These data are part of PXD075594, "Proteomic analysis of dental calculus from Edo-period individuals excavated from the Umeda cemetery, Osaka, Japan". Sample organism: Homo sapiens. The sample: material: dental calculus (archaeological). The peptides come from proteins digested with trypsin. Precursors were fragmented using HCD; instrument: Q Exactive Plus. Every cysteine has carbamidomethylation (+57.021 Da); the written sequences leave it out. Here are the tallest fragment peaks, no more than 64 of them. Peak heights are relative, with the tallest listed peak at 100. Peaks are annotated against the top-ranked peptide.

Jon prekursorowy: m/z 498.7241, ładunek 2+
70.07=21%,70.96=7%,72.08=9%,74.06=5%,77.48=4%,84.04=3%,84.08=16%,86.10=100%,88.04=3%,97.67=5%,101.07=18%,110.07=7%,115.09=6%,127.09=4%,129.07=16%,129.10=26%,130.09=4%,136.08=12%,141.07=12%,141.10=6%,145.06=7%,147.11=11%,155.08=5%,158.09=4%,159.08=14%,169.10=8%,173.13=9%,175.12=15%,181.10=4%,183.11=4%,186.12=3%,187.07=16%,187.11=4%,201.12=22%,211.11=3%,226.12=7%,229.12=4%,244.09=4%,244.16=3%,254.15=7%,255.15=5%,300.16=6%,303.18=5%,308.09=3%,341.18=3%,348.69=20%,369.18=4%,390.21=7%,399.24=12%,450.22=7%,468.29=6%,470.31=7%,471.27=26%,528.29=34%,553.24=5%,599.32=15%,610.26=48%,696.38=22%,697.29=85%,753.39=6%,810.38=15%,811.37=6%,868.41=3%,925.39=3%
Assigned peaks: 86.10 -> immonium L/I, 88.04 -> immonium D, 101.07 -> int GA-CO, 129.07 -> int GA, 145.06 -> int SG, 158.09 -> y1-NH3, 159.08 -> a2, 173.13 -> int LS-CO, 175.12 -> y1, 183.11 -> int LS-H2O, 187.07 -> b2, 201.12 -> int LS, 229.12 -> int DL, 300.16 -> b3, 303.18 -> y3, 308.09 -> int SGM[+31.9898], 369.18 -> b4-H2O, 390.21 -> y4, 553.24 -> y5, 610.26 -> y6, 697.29 -> y7, 810.38 -> y8, 925.39 -> y9
Likeliest peptide: ADLSGM[+31.9898]SGAR
Match confidence: 0.90
Not ruled out: nothing close
PTMs: dioxidation on M6
Monoisotopic mass: 995.4342 Da
Bond coverage: 8 of 9
Protein: Leukocyte elastase inhibitor (SERPINB1, P30740)
Location: 302-311
Organism: Homo sapiens
Residues whose order the peaks leave open: G8-A9